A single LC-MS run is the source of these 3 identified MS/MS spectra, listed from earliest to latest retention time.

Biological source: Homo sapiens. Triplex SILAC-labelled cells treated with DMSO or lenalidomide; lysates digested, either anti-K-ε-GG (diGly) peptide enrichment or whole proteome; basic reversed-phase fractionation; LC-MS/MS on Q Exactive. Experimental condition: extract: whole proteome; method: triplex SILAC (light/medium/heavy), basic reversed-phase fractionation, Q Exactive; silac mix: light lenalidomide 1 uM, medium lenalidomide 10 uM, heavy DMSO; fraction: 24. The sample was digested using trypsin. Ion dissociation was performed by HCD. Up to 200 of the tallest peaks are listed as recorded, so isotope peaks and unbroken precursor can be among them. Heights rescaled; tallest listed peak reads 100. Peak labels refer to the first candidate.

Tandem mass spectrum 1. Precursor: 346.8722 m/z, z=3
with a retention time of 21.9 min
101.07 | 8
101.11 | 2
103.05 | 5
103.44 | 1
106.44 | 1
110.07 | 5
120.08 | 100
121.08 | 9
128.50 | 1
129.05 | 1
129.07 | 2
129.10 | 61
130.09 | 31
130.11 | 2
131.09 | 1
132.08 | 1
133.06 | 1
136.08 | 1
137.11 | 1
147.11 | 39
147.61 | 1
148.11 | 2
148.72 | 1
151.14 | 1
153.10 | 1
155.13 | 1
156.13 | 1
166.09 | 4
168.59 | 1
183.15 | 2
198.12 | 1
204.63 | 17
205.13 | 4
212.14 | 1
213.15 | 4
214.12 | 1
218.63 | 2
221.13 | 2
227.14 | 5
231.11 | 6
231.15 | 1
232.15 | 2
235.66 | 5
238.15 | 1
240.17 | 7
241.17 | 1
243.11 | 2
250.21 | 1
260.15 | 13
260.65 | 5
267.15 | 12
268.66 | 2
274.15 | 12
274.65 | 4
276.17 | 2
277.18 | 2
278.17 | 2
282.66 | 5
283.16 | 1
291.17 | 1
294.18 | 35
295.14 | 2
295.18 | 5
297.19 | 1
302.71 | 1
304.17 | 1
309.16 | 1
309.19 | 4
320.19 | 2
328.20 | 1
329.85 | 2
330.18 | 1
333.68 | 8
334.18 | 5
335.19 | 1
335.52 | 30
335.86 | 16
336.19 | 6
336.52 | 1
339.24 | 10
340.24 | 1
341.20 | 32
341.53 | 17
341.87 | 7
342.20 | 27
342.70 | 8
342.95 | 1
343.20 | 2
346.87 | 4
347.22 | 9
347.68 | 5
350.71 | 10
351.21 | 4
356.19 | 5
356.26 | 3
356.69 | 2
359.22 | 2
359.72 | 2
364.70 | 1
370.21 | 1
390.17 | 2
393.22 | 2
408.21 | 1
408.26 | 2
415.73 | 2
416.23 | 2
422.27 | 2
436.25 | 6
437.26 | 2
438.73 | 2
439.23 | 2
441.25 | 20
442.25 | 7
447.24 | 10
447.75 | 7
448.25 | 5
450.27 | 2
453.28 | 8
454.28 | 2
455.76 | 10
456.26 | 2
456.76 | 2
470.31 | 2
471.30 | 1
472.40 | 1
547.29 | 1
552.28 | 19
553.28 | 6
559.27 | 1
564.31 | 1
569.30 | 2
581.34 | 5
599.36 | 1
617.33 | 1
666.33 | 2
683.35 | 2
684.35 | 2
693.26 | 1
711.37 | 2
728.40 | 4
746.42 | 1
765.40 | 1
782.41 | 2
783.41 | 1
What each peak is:
imm(F): 120.08
b(2) 2+: 129.10
y(1): 147.11
y(2): 294.18
precursor-NH3 3+: 341.20
y(1)-NH3: 130.09
y(3): 441.25
y(4)-NH3: 552.28
precursor-NH3 3+ isotope: 341.53
internal-FF-CO: 267.15
y(7) 2+: 455.76
y(7)-NH3 2+: 447.24
b(3)-NH3: 339.24
imm(F) isotope: 121.08
imm(Q): 101.07
b(4)-NH3: 453.28
y(7)-NH3 2+ isotope: 447.75
y(3) isotope: 442.25
precursor-NH3 3+ 2nd isotope: 341.87
b(2)-NH3: 240.17
y(4)-NH3 isotope: 553.28
y(2) isotope: 295.18
b(4) 2+: 235.66
b(4)-NH3 2+: 227.14
y(7)-NH3 2+ 2nd isotope: 448.25
b(5)-NH3: 581.34
precursor 3+: 346.87
b(6)-NH3: 728.40
b(3): 356.26
y(6): 782.41
y(2)-H2O: 276.17
y(7) 2+ isotope: 456.26
internal-FF: 295.14
y(1) isotope: 148.11
b(4): 470.31
internal-NQ: 243.11
a(1): 101.11
y(4): 569.30
b(4)-NH3 isotope: 454.28
y(7) 2+ 2nd isotope: 456.76
y(3) 2+: 221.13
y(5): 683.35
internal-NQF: 390.17
b(5)-NH3 2+: 291.17
y(6) isotope: 783.41
internal-VN: 214.12
b(3)-NH3 isotope: 340.24
b(6)-NH3 2+: 364.70
y(1)-NH3 isotope: 131.09
b(2)-NH3 isotope: 241.17
Top candidate: KKVNQFFK (secure)

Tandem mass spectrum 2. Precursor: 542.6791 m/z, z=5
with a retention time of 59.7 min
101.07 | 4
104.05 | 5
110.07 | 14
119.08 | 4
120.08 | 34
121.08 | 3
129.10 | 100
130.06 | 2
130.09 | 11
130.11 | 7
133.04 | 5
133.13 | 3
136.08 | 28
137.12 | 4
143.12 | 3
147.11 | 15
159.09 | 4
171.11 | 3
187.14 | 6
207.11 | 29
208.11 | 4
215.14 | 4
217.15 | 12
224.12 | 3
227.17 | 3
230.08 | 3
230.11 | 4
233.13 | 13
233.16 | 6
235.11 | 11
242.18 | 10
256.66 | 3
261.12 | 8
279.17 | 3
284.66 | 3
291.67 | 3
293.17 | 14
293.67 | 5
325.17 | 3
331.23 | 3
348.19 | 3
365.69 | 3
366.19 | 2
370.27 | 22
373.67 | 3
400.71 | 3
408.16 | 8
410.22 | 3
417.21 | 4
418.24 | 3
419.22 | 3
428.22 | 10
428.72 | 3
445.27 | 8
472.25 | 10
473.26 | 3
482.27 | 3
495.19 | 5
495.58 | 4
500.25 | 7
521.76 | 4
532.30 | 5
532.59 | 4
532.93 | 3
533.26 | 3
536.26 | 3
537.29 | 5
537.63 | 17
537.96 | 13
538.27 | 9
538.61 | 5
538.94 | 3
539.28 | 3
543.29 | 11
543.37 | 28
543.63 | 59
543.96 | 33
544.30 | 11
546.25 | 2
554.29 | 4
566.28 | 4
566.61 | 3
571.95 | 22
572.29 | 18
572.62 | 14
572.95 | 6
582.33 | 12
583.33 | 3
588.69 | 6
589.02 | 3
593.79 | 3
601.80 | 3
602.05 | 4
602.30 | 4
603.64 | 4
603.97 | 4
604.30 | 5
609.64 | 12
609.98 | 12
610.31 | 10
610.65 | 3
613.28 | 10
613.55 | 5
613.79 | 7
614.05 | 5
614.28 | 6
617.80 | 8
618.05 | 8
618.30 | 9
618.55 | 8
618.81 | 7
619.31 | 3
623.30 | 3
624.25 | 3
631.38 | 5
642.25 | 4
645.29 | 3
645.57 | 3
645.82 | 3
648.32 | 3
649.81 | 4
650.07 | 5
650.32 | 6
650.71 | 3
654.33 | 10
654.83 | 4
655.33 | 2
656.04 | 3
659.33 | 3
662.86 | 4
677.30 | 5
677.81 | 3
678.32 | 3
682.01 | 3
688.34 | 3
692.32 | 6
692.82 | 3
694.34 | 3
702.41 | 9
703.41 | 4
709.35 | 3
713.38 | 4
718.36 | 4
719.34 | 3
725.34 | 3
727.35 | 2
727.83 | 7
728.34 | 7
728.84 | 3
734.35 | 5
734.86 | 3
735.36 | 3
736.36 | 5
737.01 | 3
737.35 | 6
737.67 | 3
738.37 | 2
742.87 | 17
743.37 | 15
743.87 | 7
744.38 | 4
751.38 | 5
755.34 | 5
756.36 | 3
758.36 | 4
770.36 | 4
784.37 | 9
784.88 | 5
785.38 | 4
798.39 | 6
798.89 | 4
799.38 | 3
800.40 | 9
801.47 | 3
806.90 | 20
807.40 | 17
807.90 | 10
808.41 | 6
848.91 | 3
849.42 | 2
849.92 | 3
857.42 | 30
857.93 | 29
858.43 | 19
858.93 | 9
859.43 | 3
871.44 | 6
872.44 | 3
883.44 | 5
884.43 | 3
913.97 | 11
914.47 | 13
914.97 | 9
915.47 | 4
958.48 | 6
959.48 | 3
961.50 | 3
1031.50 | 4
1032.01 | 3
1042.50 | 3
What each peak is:
y(1)-H2O: 129.10
imm(F): 120.08
y(15) 2+: 857.42
y(15) 2+ isotope: 857.93
imm(Y): 136.08
y(15) 3+: 571.95
y(14) 2+: 806.90
y(15) 2+ 2nd isotope: 858.43
y(15) 3+ isotope: 572.29
y(14) 2+ isotope: 807.40
y(13) 2+: 742.87
y(13) 2+ isotope: 743.37
y(1): 147.11
y(15) 3+ 2nd isotope: 572.62
imm(H): 110.07
y(16) 2+ isotope: 914.47
y(16) 3+: 609.64
y(16) 3+ isotope: 609.98
y(5): 582.33
y(1)-NH3: 130.09
y(16) 2+: 913.97
b(2): 242.18
y(14) 2+ 2nd isotope: 807.90
y(16) 3+ 2nd isotope: 610.31
y(7): 800.40
y(14) 3+: 538.27
y(16) 2+ 2nd isotope: 914.97
y(15) 2+ 3rd isotope: 858.93
internal-PYM(+15.99): 408.16
y(4): 445.27
y(13) 2+ 2nd isotope: 743.87
y(1)-H2O isotope: 130.11
y(14)-NH3 2+: 798.39
y(8): 871.44
y(9): 958.48
y(15) 3+ 3rd isotope: 572.95
y(14) 3+ isotope: 538.61
y(13)-NH3 2+: 734.35
internal-PYM(+15.99)S: 495.19
b(7): 883.44
b(6): 736.36
imm(M): 104.05
imm(C(cam)): 133.04
internal-PYM(+15.99)SFL: 755.34
y(16) 2+ 3rd isotope: 915.47
y(12) 2+: 662.86
y(13) 2+ 3rd isotope: 744.38
y(14)-NH3 2+ isotope: 798.89
y(13) 3+: 495.58
imm(Q): 101.07
imm(F) isotope: 121.08
y(5) 2+: 291.67
y(14)-NH3 2+ 2nd isotope: 799.38
b(6)-NH3: 719.34
y(5) isotope: 583.33
y(16) 3+ 3rd isotope: 610.65
y(15)-NH3 2+: 848.91
y(9) isotope: 959.48
y(14) 3+ 2nd isotope: 538.94
y(3): 331.23
y(8) isotope: 872.44
y(7) 2+: 400.71
internal-SFL: 348.19
y(14) 3+ 3rd isotope: 539.28
y(15)-NH3 2+ 2nd isotope: 849.92
b(5) 2+: 325.17
y(13)-NH3 2+ isotope: 734.86
y(13)-NH3 2+ 2nd isotope: 735.36
internal-TQC(+57.02)R: 546.25
y(15)-NH3 2+ isotope: 849.42
Top candidate: LKPYM(+15.99)SFLTQC(+57.02)RPLSASMHNAIK (secure)

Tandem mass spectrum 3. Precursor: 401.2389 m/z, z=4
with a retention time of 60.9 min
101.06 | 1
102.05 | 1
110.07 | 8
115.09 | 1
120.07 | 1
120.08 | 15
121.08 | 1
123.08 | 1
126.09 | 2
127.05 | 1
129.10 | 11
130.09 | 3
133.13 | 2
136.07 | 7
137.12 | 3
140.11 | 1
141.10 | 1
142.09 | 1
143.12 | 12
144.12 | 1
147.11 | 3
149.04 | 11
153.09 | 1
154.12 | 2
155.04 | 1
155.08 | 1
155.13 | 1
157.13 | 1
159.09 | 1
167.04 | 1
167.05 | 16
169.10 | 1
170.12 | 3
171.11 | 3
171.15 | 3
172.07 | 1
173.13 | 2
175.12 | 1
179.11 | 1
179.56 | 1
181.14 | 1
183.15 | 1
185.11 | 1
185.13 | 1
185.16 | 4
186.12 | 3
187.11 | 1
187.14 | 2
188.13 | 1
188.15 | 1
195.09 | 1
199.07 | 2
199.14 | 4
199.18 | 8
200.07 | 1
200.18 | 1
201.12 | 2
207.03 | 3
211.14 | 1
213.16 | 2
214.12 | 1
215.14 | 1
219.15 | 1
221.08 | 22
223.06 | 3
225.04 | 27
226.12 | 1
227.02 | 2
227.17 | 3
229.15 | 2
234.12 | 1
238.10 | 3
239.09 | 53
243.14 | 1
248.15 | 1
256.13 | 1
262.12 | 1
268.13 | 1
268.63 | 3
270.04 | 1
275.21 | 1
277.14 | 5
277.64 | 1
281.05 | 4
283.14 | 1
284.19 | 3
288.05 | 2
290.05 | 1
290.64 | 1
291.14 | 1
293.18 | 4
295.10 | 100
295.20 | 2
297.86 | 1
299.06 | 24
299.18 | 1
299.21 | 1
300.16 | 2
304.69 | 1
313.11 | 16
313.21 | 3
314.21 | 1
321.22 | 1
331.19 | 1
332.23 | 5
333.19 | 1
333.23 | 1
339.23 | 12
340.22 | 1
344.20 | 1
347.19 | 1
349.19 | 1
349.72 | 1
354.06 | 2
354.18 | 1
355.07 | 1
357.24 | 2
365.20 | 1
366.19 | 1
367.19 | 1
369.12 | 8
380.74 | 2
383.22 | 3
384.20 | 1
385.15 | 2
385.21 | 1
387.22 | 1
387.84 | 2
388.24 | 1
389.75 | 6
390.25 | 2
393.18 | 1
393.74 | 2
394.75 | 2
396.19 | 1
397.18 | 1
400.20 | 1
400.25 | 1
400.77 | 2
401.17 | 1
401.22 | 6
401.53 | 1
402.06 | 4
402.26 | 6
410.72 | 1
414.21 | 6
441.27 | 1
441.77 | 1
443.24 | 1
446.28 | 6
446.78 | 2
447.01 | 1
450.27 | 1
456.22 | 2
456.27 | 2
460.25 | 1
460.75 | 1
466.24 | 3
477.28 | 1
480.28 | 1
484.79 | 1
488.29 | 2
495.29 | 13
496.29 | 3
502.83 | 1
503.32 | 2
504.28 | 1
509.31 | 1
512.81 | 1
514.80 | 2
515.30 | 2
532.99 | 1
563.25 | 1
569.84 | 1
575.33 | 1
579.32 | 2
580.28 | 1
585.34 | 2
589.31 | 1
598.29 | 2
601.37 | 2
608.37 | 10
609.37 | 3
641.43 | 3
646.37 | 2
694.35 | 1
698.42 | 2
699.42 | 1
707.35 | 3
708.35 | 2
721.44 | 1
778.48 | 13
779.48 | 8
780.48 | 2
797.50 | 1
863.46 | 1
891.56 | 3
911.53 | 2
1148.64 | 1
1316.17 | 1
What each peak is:
y(7): 778.48
y(4): 495.29
y(1)-H2O: 129.10
y(5): 608.37
y(7) isotope: 779.48
imm(Y): 136.07
y(7) 2+: 389.75
y(8) 2+: 446.28
b(4): 414.21
y(3): 332.23
y(4) isotope: 496.29
y(5) isotope: 609.37
y(1)-NH3: 130.09
y(1): 147.11
y(8): 891.56
y(8) 2+ isotope: 446.78
b(6): 598.29
y(7) 2+ isotope: 390.25
b(3): 300.16
y(7) 2nd isotope: 780.48
b(6)-NH3 2+: 291.14
b(6)-H2O 2+: 290.64
y(5) 2+: 304.69
y(3) isotope: 333.23
b(6)-H2O: 580.28
b(9)-H2O: 863.46
y(9) 2+: 502.83
b(7)-NH3: 694.35
b(3)-NH3: 283.14
y(3)-H2O: 314.21
y(2): 275.21
b(4)-H2O: 396.19
b(4)-NH3: 397.18
b(2)-NH3: 155.04
b(2): 172.07
y(4) 2+: 248.15
y(4)-H2O: 477.28
b(7)-H2O 2+: 347.19
b(5) 2+: 256.13
y(8) 3+: 297.86
Top candidate: GNKNPSLLGILYGKK (probable)